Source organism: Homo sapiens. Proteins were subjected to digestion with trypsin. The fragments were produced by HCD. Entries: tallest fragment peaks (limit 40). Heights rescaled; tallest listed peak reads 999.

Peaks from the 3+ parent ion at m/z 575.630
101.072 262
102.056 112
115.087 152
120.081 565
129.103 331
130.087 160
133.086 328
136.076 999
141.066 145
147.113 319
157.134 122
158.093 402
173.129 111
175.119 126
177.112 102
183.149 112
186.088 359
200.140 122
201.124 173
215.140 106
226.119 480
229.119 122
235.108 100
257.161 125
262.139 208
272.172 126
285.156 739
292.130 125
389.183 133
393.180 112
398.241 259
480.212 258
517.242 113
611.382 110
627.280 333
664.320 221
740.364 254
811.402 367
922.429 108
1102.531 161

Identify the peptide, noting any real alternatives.
NAVIPQYQALFSMDK
Confidence: 0.99
Competing matches: n/a

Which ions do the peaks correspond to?
101.072  Imm-Q
120.081  Imm-F
129.103  y1-H2O
130.087  y1-NH3
136.076  Imm-Y
147.113  y1
158.093  a2
186.088  b2
226.119  internal PQ
235.108  internal FS
257.161  a3
262.139  y2
285.156  b3
292.130  internal QY
389.183  internal PQY
393.180  y3
398.241  b4
480.212  y4
517.242  internal PQYQ
627.280  y5
664.320  y11^2
740.364  y6
811.402  y7
922.429  y8-NH3
1102.531  y9

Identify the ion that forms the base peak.
It is Imm-Y at m/z 136.076: the immonium ion of tyrosine.

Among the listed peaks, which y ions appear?
y1, y2, y3, y4, y5, y6, y7, y9 and y11.